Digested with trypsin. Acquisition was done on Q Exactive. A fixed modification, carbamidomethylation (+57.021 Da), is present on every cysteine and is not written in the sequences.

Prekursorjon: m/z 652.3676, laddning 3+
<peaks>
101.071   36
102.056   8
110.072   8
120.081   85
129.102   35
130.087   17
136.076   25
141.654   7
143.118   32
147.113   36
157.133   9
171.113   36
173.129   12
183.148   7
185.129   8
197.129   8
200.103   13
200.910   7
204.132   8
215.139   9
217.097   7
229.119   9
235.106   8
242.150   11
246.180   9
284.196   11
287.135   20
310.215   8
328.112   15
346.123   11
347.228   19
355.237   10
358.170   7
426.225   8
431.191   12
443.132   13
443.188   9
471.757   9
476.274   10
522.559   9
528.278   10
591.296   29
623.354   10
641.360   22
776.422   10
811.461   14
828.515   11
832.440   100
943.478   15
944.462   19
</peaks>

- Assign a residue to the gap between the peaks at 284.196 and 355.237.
  The difference is 71.041, which corresponds to alanine (A), residue mass 71.037.

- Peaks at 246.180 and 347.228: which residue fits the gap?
  For a gap of 101.048, the match is threonine (T), with residue mass 101.048.

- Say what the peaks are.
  {"y(1) +K": 147.113, "y(2) +V": 246.180, "y(3) +T": 347.228, "y(4) +E": 476.274, "y(5) +D": 591.296, "y(8) +GAL": 832.440, "b(2) +IG": 171.113, "b(3) +I": 284.196, "b(4) +A": 355.237, "b(7) +SQA": 641.360, "b(9) +LG": 811.461, "y(1)-H2O": 129.102, "y(1)-NH3": 130.087, "y(9)-NH3": 943.478, "b(7)-H2O": 623.354, "a(2)": 143.118, "internal IA-CO": 157.133, "internal IA": 185.129, "internal QA": 200.103, "internal LD": 229.119, "internal GIA": 242.150, "internal ASQ": 287.135, "internal DET-H2O": 328.112, "internal DET": 346.123, "internal ASQA": 358.170, "immonium Q": 101.071, "immonium E": 102.056}

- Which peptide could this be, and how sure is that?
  {"IGIASQALGLAQGALDETVK": "very strong"}